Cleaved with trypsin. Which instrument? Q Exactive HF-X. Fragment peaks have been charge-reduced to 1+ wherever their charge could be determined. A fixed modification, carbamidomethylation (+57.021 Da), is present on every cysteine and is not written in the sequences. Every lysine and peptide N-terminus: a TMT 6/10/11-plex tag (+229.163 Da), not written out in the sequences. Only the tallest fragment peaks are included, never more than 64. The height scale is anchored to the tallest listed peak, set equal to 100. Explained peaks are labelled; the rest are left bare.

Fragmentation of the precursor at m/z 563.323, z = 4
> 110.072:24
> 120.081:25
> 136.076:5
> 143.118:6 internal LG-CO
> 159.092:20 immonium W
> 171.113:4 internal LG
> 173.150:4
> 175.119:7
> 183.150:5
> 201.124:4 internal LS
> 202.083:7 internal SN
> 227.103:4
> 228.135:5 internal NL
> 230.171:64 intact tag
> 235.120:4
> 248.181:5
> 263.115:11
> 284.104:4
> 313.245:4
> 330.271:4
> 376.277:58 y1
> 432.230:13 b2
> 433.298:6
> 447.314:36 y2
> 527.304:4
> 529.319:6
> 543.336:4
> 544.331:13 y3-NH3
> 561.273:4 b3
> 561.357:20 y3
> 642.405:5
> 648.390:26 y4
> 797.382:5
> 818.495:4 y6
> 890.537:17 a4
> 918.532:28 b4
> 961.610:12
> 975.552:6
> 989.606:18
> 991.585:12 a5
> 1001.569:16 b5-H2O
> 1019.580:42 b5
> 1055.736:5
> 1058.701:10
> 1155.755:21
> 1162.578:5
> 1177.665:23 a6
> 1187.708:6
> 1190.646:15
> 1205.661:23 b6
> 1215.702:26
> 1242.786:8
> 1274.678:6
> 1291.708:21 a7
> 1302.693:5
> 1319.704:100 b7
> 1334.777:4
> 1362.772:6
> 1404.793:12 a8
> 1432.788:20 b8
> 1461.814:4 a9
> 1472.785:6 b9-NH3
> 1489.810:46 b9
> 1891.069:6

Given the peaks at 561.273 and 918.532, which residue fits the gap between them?
Gap: 357.259 | Match: lysine (K) with a TMT 6/10/11-plex tag | Residue mass: 357.258

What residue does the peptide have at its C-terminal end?
K, that is, lysine.

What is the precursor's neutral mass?
Using (m/z − 1.00728) × 4, the mass is 2249.263 Da.

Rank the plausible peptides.
SDEKTWNLGLSNAK
Conf.: high, 99%